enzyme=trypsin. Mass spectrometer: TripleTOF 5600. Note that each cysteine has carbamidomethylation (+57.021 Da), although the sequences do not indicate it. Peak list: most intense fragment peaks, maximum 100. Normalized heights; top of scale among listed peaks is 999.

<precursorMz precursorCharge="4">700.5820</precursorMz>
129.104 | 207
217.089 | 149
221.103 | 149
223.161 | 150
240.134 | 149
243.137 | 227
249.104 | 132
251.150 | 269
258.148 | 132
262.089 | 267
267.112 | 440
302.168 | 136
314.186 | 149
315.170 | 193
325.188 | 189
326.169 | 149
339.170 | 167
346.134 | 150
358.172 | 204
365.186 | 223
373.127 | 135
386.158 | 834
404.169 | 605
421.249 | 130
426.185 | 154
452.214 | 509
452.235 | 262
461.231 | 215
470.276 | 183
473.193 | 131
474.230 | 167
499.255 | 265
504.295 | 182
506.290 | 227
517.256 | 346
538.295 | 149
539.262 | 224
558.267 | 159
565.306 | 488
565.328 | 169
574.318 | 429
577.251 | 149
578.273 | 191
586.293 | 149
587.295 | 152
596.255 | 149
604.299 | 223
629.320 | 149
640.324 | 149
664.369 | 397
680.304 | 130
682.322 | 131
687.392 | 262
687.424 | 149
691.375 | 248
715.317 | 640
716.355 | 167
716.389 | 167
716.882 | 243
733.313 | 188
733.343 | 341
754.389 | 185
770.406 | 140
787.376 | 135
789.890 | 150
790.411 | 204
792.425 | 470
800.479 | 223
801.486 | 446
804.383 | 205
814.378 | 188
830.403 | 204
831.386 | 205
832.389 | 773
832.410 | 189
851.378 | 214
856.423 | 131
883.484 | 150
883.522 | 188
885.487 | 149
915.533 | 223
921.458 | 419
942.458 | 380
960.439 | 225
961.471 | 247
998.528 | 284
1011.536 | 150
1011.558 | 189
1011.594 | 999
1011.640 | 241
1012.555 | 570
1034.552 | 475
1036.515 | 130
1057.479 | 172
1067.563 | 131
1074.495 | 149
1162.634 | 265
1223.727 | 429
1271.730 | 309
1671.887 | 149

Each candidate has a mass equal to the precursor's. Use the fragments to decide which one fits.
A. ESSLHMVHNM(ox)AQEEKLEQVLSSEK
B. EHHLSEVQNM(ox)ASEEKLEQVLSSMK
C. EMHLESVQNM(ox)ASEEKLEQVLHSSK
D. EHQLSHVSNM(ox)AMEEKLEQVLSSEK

Choice B (EHHLSEVQNM(ox)ASEEKLEQVLSSMK). Matched b and y fragment ions: 0 for A, 18 for B, 0 for C and 2 for D.

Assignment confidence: confident, 99%
Peak annotations: 267.112 [b2] | 365.186 [y3] | 386.158 [b3-H2O] | 404.169 [b3] | 452.214 [y4] | 452.235 [y8-H2O 2+] | 461.231 [y8 2+] | 517.256 [b4] | 565.306 [y5] | 664.369 [y6] | 715.317 [b6-H2O] | 733.313 [b6] | 754.389 [y13 2+] | 789.890 [y14 2+] | 792.425 [y7] | 814.378 [b7-H2O] | 832.389 [b7] | 921.458 [y8] | 942.458 [b8-H2O] | 960.439 [b8] | 1034.552 [y9] | 1057.479 [b9-NH3] | 1074.495 [b9] | 1162.634 [y10]